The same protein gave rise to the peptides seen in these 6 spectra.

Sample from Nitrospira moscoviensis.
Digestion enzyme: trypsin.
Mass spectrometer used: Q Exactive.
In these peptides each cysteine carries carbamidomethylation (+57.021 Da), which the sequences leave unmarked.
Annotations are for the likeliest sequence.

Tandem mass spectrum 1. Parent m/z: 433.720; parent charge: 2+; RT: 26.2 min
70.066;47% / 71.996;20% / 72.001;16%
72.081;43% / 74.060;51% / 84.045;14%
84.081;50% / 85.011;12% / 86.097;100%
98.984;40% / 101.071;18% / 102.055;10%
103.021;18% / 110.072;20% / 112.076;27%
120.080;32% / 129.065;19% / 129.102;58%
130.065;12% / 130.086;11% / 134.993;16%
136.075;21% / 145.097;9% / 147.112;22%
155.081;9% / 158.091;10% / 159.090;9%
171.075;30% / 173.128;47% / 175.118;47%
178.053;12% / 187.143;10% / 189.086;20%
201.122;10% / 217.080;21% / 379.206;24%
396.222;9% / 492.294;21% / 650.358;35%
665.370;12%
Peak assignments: 175.118 is y1; 379.206 is y3; 492.294 is y4; 650.358 is y6; 217.080 is b2; 158.091 is y1-NH3; 74.060 is a1; 189.086 is a2; 86.097 is L/I immonium; 120.080 is F immonium
Best match: TDGTIGFR - 0.98

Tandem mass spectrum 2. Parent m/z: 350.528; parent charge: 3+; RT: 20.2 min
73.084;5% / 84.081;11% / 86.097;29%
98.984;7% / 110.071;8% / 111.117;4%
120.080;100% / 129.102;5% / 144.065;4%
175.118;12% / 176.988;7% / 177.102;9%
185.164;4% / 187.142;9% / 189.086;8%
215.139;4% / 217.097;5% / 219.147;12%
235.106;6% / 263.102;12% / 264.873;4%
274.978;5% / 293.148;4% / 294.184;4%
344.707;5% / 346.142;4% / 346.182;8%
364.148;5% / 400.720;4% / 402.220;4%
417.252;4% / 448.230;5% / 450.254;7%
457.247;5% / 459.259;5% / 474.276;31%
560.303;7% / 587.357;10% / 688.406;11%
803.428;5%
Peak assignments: 417.252 is y3; 474.276 is y4; 587.357 is y5; 294.184 is y5^2+; 688.406 is y6; 344.707 is y6^2+; 803.428 is y7; 402.220 is y7^2+; 129.102 is y1-H2O; 457.247 is y4-NH3; 219.147 is a2; 187.142 is internal TL-CO; 215.139 is internal TL; 235.106 is internal FD-CO; 263.102 is internal FD; 364.148 is internal FDT; 84.081 is K-NH3 immonium; 86.097 is L/I immonium; 120.080 is F immonium
Best match: VFDTLGNRK - 0.99

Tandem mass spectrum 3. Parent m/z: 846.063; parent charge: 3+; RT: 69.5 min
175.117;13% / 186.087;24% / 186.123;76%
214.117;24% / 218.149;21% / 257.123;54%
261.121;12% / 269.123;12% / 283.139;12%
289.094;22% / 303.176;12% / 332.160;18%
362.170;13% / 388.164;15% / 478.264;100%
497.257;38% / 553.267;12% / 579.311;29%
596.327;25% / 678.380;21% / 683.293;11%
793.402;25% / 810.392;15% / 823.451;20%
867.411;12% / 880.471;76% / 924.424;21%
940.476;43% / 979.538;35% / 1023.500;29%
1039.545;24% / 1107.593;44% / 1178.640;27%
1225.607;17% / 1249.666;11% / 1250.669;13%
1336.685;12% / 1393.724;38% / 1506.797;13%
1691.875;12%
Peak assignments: 218.149 is y2; 478.264 is y4; 579.311 is y5; 678.380 is y6; 793.402 is y7; 940.476 is y8; 1039.545 is y9; 1225.607 is y11; 214.117 is b2; 683.293 is b6; 867.411 is b8; 924.424 is b9; 1023.500 is b10; 186.123 is a2; 186.087 is internal QG; 261.121 is internal PY; 289.094 is internal CQ; 332.160 is internal PYA; 362.170 is internal VFD; 388.164 is internal VCQ
Best match: NVTACHLAGVCQGEVFDVTPYAK - 0.99

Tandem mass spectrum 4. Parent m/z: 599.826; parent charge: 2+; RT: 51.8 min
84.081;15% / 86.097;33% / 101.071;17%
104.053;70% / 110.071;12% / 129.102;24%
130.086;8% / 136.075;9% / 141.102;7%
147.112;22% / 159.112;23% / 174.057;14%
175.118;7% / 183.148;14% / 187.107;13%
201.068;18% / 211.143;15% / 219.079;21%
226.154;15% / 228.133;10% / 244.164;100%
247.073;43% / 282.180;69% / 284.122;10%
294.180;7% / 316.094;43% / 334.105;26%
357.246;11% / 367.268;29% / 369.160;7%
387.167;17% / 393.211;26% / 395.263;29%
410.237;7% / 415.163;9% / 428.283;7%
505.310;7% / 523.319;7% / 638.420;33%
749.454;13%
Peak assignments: 147.112 is y1; 244.164 is y2; 357.246 is y3; 428.283 is y4; 638.420 is y6; 247.073 is b2; 334.105 is b3; 129.102 is y1-H2O; 130.086 is y1-NH3; 226.154 is y2-H2O; 749.454 is y7-NH3; 316.094 is b3-H2O; 415.163 is b4-H2O; 219.079 is a2; 159.112 is internal SV-CO; 183.148 is internal PL-CO; 187.107 is internal SV; 211.143 is internal PL; 228.133 is internal VQ; 282.180 is internal PLA; 395.263 is internal PLAI; 410.237 is internal QPLA; 84.081 is K-NH3 immonium; 86.097 is L/I immonium; 101.071 is Q immonium; 104.053 is M immonium
Best match: MDSVQPLAIPK - 0.99

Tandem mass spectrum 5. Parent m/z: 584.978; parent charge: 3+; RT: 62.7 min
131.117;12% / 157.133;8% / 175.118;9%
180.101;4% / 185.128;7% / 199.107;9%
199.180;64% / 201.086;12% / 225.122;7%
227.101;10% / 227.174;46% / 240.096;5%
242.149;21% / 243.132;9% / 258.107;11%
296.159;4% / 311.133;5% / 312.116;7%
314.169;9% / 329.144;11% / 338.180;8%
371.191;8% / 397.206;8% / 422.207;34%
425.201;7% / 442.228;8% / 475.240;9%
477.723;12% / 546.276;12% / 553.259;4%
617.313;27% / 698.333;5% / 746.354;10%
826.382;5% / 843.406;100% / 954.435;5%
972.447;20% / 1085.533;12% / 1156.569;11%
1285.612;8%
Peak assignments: 175.118 is y1; 338.180 is y2; 475.240 is y3; 546.276 is y4; 617.313 is y5; 746.354 is y6; 843.406 is y7; 422.207 is y7^2+; 972.447 is y8; 1085.533 is y9; 1156.569 is y10; 1285.612 is y11; 227.174 is b2; 826.382 is y7-NH3; 954.435 is y8-H2O; 477.723 is y8-H2O^2+; 698.333 is y12-H2O^2+; 199.180 is a2; 157.133 is internal AL-CO; 185.128 is internal AL; 199.107 is internal EP-CO; 201.086 is internal EA; 225.122 is internal LE-H2O; 227.101 is internal EP; 240.096 is internal QE-H2O; 242.149 is internal LQ; 243.132 is internal LE; 258.107 is internal QE; 296.159 is internal EAL-H2O; 311.133 is internal QEA-H2O; 314.169 is internal EAL; 329.144 is internal QEA; 371.191 is internal LQE; 442.228 is internal LQEA
Best match: ILLQEALEPEAAHYR - 0.99

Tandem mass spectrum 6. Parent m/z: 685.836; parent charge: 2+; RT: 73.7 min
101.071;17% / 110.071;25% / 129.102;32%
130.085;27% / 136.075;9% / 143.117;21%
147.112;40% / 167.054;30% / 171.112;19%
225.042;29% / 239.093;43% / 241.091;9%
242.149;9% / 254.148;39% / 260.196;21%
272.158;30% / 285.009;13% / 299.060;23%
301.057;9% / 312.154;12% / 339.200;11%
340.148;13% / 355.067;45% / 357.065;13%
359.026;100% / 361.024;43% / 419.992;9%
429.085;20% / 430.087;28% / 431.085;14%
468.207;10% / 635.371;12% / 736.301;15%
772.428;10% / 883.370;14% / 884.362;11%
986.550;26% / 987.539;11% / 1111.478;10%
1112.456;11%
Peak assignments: 147.112 is y1; 260.196 is y2; 635.371 is y5; 772.428 is y6; 340.148 is b3; 468.207 is b4; 736.301 is b6; 883.370 is b7; 1111.478 is b9; 129.102 is y1-H2O; 130.085 is y1-NH3; 312.154 is a3; 101.071 is Q immonium; 110.071 is H immonium
Best match: (-17.03)-QDIQMHFVELK - 0.99

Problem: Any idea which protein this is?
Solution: Putative Sulfite reductase, contains SirA-like domain (NITMOv2_0334, A0A0K2G838).

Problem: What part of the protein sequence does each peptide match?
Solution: MDSVQPLAIPK (1-11), QDIQMHFVELK (100-110), NVTACHLAGVCQGEVFDVTPYAK (136-158), TDGTIGFR (204-211), VFDTLGNRK (247-255), ILLQEALEPEAAHYR (810-824).

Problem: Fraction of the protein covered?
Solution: Coverage = 77/832 residues = 9%.